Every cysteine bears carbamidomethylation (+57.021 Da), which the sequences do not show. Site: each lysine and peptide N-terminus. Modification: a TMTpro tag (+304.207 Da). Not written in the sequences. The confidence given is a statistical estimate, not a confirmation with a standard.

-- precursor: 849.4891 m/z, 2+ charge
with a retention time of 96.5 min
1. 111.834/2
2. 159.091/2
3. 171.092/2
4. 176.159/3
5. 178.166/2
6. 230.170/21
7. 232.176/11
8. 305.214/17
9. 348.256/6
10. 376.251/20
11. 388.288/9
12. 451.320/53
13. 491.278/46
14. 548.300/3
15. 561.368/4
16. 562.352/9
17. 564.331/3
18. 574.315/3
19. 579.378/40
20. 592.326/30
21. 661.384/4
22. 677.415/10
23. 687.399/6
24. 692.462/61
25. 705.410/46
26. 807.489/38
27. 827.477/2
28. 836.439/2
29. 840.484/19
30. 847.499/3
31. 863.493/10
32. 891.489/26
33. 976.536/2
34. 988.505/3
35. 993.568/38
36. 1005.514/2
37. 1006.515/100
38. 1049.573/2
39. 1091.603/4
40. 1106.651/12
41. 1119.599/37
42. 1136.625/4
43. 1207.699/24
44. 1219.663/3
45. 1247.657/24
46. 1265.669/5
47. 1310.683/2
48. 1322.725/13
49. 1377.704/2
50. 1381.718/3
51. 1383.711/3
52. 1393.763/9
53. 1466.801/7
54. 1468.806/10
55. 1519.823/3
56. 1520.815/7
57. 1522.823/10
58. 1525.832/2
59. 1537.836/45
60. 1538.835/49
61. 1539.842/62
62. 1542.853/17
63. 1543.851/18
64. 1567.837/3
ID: ADTLWDIQK, probability 99%
PTMs: only the fixed ones
Formula: C65[13C]14H126N14[15N]4O22
Theoretical neutral mass: 1696.9645 Da
Precursor mass error: -0.5 ppm
Intensity explained: 68%
Cleavages seen: 8 of 8
Termini: one end was not made by the enzyme
Peak identities:
1. 111.834/2 "n/a"
2. 159.091/2 "immonium W"
3. 171.092/2 "n/a"
4. 176.159/3 "n/a"
5. 178.166/2 "n/a"
6. 230.170/21 "n/a"
7. 232.176/11 "n/a"
8. 305.214/17 "cleaved tag"
9. 348.256/6 "a1"
10. 376.251/20 "b1"
11. 388.288/9 "n/a"
12. 451.320/53 "y1"
13. 491.278/46 "b2"
14. 548.300/3 "n/a"
15. 561.368/4 "y2-H2O"
16. 562.352/9 "y2-NH3"
17. 564.331/3 "a3"
18. 574.315/3 "b3-H2O"
19. 579.378/40 "y2"
20. 592.326/30 "b3"
21. 661.384/4 "n/a"
22. 677.415/10 "a4"
23. 687.399/6 "b4-H2O"
24. 692.462/61 "y3"
25. 705.410/46 "b4"
26. 807.489/38 "y4"
27. 827.477/2 "n/a"
28. 836.439/2 "n/a"
29. 840.484/19 "precursor-H2O(2+)"
30. 847.499/3 "n/a"
31. 863.493/10 "a5"
32. 891.489/26 "b5"
33. 976.536/2 "y5-NH3"
34. 988.505/3 "b6-H2O"
35. 993.568/38 "y5"
36. 1005.514/2 "n/a"
37. 1006.515/100 "b6"
38. 1049.573/2 "n/a"
39. 1091.603/4 "a7"
40. 1106.651/12 "y6"
41. 1119.599/37 "b7"
42. 1136.625/4 "n/a"
43. 1207.699/24 "y7"
44. 1219.663/3 "a8"
45. 1247.657/24 "b8"
46. 1265.669/5 "n/a"
47. 1310.683/2 "n/a"
48. 1322.725/13 "y8"
49. 1377.704/2 "n/a"
50. 1381.718/3 "n/a"
51. 1383.711/3 "n/a"
52. 1393.763/9 "n/a"
53. 1466.801/7 "n/a"
54. 1468.806/10 "n/a"
55. 1519.823/3 "n/a"
56. 1520.815/7 "n/a"
57. 1522.823/10 "n/a"
58. 1525.832/2 "n/a"
59. 1537.836/45 "n/a"
60. 1538.835/49 "n/a"
61. 1539.842/62 "n/a"
62. 1542.853/17 "n/a"
63. 1543.851/18 "n/a"
64. 1567.837/3 "n/a"

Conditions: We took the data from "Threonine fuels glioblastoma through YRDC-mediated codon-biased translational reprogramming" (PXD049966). The biological source of the sample is Homo sapiens. Experimental condition: strain: GSC456; material: glioblastoma stem cells; health: glioblastoma; fraction: 04. enzyme=trypsin. The instrument in this experiment was Orbitrap Fusion Lumos; ions were fragmented by HCD.